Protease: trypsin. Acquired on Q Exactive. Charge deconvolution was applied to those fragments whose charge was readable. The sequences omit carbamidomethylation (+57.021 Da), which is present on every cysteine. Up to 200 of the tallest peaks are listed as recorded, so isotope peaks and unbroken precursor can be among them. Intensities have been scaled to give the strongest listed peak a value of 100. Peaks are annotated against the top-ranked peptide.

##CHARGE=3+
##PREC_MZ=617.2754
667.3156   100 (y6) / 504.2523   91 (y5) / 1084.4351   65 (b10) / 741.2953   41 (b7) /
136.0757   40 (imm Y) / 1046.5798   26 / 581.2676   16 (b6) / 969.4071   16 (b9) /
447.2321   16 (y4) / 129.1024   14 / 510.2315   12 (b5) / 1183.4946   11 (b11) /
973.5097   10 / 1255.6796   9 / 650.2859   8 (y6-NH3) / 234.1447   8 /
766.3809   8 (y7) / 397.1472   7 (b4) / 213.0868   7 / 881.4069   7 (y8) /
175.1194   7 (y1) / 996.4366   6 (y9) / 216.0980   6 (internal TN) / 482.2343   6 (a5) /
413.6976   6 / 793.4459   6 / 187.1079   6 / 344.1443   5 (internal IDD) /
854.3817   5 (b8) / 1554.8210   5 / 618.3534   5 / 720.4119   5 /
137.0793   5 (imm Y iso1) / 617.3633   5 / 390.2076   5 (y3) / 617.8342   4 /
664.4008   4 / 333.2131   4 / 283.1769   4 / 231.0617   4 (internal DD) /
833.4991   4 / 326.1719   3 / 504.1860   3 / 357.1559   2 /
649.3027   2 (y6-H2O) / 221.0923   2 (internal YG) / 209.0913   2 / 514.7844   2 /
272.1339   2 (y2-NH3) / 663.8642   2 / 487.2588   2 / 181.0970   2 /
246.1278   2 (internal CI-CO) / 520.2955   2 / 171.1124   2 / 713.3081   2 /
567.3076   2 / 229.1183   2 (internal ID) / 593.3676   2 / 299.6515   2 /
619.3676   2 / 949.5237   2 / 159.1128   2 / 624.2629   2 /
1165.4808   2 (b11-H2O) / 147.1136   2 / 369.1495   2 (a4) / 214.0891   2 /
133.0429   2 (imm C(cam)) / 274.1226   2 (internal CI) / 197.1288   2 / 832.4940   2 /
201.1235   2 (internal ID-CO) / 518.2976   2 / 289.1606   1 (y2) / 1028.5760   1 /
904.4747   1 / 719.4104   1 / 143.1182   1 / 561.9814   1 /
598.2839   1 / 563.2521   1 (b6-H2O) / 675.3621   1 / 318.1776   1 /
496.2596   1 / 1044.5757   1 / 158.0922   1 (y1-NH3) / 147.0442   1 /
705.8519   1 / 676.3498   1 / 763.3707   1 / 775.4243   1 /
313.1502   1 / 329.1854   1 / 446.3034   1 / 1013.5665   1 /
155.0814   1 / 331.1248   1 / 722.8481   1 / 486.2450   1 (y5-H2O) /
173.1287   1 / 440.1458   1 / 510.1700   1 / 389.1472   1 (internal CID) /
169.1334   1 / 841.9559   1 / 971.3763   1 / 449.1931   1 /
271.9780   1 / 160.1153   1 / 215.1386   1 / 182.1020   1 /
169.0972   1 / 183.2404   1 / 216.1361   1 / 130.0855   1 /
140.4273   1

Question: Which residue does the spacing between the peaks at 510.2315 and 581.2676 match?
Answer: Here the gap is 71.0361, a match for alanine (A) with its residue mass of 71.0371.

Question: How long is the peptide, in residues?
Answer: It has 17 residues.

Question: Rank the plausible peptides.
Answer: SGDHIACIDDVYGGTNR
Reliability: almost certain, 99%

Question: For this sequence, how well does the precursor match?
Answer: The computed m/z is 617.2760; the error is therefore -0.9 ppm.

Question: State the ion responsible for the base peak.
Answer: m/z 667.3156 is identified as y6, representing the last 6 residues (YGGTNR), charge 1+.

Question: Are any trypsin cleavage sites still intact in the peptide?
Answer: No missed cleavages.